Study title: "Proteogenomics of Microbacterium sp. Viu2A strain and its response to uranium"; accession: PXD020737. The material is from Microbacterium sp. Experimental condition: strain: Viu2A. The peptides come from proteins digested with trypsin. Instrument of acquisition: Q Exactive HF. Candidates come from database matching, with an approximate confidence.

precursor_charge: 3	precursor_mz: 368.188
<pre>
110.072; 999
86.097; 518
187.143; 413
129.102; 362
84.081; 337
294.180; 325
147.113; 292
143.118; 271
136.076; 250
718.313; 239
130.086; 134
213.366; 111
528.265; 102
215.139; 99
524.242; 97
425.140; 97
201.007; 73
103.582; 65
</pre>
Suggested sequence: VATLGHDDFK, 0.90
Modified residues: none; Calculated monoisotopic mass: 1101.5455 Da; Explained intensity: 87%; Precursor neutral mass: 1101.542 Da; Order not fixed by the main ion series: V1-L4, G5-H6
Fragment assignments:
<pre>
110.072; 999 [imm(H)]
86.097; 518 [imm(L/I)]
187.143; 413 [int TL-CO]
129.102; 362 [y1-H2O]
84.081; 337 [imm(K-NH3)]
294.180; 325 [y2]
147.113; 292 [y1]
143.118; 271 [a2]
136.076; 250 [n/a]
718.313; 239 [y6]
130.086; 134 [y1-NH3]
213.366; 111 [n/a]
528.265; 102 [n/a]
215.139; 99 [int TL]
524.242; 97 [y4]
425.140; 97 [int GHDD]
201.007; 73 [n/a]
103.582; 65 [n/a]
</pre>